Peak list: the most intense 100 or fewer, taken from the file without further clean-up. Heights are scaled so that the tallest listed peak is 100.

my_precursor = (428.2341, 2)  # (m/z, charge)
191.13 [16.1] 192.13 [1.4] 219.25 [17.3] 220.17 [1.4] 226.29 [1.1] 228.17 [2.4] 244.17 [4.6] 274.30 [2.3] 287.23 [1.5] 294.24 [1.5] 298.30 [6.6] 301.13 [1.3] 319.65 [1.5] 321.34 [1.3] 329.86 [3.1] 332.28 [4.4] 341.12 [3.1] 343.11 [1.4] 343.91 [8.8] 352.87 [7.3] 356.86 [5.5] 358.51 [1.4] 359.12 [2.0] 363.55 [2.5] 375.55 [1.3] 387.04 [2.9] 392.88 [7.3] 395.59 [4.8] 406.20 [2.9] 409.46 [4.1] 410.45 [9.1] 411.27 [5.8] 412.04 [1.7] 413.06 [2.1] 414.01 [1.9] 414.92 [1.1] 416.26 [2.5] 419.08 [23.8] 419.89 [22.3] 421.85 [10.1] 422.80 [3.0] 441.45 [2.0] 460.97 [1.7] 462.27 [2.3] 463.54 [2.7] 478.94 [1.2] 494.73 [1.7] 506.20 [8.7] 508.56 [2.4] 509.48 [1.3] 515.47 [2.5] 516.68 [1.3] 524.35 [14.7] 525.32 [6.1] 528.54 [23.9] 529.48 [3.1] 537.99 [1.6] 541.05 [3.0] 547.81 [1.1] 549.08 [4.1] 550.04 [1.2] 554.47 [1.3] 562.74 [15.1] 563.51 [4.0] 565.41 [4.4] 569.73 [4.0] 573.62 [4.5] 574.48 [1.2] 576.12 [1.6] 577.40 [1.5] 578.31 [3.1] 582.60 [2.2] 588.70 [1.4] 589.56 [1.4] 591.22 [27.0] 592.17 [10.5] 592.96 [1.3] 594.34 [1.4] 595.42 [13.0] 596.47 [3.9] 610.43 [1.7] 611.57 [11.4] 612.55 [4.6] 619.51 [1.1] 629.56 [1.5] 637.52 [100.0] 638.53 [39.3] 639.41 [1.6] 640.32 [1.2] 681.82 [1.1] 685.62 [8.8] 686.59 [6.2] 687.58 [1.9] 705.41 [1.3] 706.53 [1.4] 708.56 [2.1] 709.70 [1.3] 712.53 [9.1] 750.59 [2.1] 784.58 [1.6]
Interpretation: AFLETFK
How sure: 0.99
Modified residues: none; Share of listed intensity explained: 33%; Bonds covered: 2 of 6; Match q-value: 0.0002; Order not fixed by the main ion series: A1-F2, E4-K7
Labelled peaks:
a2	191.13
b2	219.25
b3	332.28
y4	524.35
y4 isotope	525.32
y5	637.52
y5 isotope	638.53

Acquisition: Sample origin: Selaginella moellendorffii. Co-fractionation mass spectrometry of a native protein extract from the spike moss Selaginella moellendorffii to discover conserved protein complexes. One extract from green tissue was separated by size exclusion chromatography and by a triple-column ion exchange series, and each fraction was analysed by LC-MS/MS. Experimental condition: run type: fraction series; material: green tissue; extract: native protein extract, size exclusion chromatography; fraction: SEC fraction 05. Digested with trypsin. Instrument of acquisition: Orbitrap Fusion Lumos. Fragment m/z values are accurate only to about 0.5.